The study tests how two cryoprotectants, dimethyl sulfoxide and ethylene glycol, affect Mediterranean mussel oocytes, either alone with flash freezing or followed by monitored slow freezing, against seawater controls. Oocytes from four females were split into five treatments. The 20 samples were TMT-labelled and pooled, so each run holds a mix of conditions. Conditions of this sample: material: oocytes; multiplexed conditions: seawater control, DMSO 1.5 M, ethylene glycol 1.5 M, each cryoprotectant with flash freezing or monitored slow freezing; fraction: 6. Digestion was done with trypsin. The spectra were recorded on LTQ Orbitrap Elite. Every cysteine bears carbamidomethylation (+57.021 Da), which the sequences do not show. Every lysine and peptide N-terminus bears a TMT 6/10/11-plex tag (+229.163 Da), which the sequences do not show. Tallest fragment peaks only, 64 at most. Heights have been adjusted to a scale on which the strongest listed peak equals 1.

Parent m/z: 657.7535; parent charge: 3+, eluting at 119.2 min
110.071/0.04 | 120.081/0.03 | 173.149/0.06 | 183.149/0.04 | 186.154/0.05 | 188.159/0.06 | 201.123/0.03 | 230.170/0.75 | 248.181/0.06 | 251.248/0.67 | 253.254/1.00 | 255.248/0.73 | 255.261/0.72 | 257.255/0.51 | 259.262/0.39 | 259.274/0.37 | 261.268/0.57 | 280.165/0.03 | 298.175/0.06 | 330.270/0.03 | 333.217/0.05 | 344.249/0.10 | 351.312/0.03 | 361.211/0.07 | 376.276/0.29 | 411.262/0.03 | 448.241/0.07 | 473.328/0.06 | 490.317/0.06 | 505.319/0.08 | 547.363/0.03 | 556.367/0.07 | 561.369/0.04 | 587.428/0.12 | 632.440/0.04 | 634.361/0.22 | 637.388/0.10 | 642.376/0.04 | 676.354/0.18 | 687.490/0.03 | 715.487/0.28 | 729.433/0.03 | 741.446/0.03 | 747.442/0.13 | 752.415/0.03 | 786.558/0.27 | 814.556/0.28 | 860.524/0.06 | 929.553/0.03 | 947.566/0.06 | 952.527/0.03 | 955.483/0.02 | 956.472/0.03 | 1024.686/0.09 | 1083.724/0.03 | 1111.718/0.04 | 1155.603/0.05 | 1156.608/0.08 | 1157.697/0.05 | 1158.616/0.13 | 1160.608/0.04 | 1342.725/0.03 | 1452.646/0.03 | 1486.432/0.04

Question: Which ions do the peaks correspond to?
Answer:
- y1, 376.276
- y2, 505.319
- y3, 634.361
- y4, 747.442
- y5, 860.524
- y6, 947.566
- y8, 1157.697
- b1, 587.428
- b2, 715.487
- b3, 814.556
- b5, 1024.686
- b6, 1111.718
- b6++, 556.367
- y4-H2O, 729.433
- y6-H2O, 929.553
- b6-H2O++, 547.363
- a2, 687.490
- a3, 786.558
- a6, 1083.724
- int(PLS-H2O), 280.165
- int(PLS), 298.175
- int(PLSL), 411.262
- whole tag, 230.170

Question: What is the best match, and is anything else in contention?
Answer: KQVPLSLIEEK
Certainty: 0.99

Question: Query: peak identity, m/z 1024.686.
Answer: Peak at m/z 1024.686, assigned b5: the first 5 residues (KQVPL), charge 1+.

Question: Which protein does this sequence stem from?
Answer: Ropporin-1-like protein (MGAL_10B036629, A0A8B6FG53), residues 92 to 102.